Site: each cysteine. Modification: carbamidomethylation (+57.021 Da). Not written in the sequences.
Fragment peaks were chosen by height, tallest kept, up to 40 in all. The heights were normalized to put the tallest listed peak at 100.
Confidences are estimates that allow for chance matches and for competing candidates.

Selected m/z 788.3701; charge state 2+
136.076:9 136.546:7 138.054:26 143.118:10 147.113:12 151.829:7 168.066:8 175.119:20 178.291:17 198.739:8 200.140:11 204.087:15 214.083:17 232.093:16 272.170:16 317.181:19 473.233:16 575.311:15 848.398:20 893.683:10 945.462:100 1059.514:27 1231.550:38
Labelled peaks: 175.119: y1 +R, 272.170: y2 +P, 575.311: y5 +TTT, 848.398: y8 +GSE, 945.462: y9 +P, 473.233: y9++, 1059.514: y10 +N, 1231.550: y12 +GD, 232.093: b3 +SSG, 214.083: b3-H2O
Sequences that fit:
1. SSGIGDNPGSETTTPR: 99%
Modifications: none | Elemental formula: C62H102N20O28 | Bonds covered: 8 of 15 | Protein match: Lipopolysaccharide-responsive and beige-like anchor protein (LRBA, A0A6J2DFR1) | Precursor neutral mass: 1574.726 Da | Order not shown by the fragments: S1-G3, G5-D6, G9-E11

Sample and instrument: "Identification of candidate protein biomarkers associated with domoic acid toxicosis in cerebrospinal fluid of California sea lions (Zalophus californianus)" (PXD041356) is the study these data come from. The sample was obtained from Zalophus californianus. Experimental condition: material: cerebrospinal fluid; setting: stranded animals in rehabilitation, collected post-mortem. enzyme=trypsin. Measured on Orbitrap Fusion Lumos.